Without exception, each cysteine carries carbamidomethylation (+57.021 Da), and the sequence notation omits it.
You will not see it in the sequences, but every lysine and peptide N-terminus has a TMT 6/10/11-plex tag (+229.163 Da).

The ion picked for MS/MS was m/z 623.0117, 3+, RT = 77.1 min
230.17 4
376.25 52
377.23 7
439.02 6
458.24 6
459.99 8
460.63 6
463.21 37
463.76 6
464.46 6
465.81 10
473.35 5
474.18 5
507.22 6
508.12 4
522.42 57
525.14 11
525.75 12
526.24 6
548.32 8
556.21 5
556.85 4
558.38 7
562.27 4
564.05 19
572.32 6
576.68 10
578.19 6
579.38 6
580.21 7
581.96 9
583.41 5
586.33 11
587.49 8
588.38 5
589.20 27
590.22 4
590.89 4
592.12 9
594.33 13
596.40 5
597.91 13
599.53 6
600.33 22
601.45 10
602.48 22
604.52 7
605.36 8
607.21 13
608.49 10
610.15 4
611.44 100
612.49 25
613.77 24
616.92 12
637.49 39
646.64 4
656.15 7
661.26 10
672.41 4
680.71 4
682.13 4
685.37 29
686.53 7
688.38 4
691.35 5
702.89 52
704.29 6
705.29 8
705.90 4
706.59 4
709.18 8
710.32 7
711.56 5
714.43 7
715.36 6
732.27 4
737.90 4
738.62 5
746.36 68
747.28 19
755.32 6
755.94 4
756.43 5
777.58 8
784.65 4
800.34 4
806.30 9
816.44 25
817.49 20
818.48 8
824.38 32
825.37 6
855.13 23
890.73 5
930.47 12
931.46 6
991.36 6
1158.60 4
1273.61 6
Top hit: TAALVMNIDDMSK (prob. 99%)
PTMs: only the fixed ones; Formula: C74[13C]8H141N17[15N]2O25S2; Monoisotopic mass: 1865.9997 Da; Precursor error: +7.3 ppm; Intensity explained: 42%; Bond coverage: 10 of 12; Observed mass: 1866.013 Da
Peak identities: 376.25 = y1 | 377.23 = y1 isotope | 463.21 = y2 | 465.81 = b7++ | 473.35 = b3 | 522.42 = b8++ | 586.33 = b4 | 592.12 = y8++ | 594.33 = y3 | 616.92 = precursor-H2O+++ | 637.49 = b10++ | 685.37 = b5 | 686.53 = b5 isotope | 691.35 = y4-H2O | 702.89 = b11++ | 746.36 = b12++ | 806.30 = y5-H2O | 816.44 = b6 | 824.38 = y5 | 825.37 = y5 isotope | 930.47 = b7 | 931.46 = b7 isotope | 1158.60 = b9 | 1273.61 = b10

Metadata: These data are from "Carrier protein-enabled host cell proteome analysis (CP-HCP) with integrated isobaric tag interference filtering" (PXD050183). The analysed material came from Escherichia coli. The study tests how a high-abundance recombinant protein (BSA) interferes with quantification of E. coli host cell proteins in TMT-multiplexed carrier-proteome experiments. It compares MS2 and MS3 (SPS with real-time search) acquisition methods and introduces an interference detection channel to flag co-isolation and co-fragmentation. Experimental condition: strain: DH5-alpha; material: cell lysate digest; medium: LB broth. Digestion of the proteins employed trypsin. Spectra were acquired by CID fragmentation; the instrument was Orbitrap Fusion. Fragments were measured at unit resolution, so match them within 0.5 m/z.